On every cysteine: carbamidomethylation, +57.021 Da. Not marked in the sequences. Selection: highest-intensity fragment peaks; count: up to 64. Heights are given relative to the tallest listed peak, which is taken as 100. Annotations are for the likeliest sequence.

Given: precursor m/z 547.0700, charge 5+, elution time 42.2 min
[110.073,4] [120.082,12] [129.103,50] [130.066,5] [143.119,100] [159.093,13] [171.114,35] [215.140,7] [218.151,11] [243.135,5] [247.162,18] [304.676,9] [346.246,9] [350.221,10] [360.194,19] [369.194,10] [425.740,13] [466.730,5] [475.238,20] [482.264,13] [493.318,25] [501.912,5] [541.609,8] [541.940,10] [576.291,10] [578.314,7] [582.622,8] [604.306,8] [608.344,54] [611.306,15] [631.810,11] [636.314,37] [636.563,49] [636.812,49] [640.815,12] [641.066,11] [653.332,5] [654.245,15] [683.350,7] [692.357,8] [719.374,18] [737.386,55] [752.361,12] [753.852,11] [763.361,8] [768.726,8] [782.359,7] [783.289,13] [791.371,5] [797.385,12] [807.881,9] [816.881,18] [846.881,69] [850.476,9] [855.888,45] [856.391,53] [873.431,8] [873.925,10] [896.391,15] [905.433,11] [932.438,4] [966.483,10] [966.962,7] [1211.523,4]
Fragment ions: immonium H 110.073, immonium F 120.082, y1-H2O 129.103, a2 143.119, immonium W 159.093, b2 171.114, IE-CO internal 215.140, y2 218.151, IE internal 243.135, y4++ 247.162, y5++ 304.676, y3 346.246, y6-H2O++ 360.194, y6++ 369.194, y7++ 425.740, y4 493.318, y13+++ 501.912, y10++ 576.291, y15+++ 582.622, y5 608.344, y11-NH3++ 631.810, y6-H2O 719.374, y6 737.386, y13++ 752.361, y14-H2O++ 807.881, y14++ 816.881, y7 850.476, y15++ 873.431, y15++ isotope 873.925, b16-NH3++ 932.438
Top hit: AVEEKIEWLESHQDADIEDFKAK via the M+1 peak (moderate, 75%); AVEEKIEWLESHQ[+0.9840]DADIEDFKAK (very low, 15%)
Either deamidation, or the instrument picked a heavier isotope.
Protein: Endoplasmic reticulum chaperone BiP (HSPA5, P11021)
Protein's organism: Homo sapiens
Observed mass: 2730.314 Da (M+1 peak)

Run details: Organism: Homo sapiens. Protease used: trypsin. The data were collected using HCD fragmentation.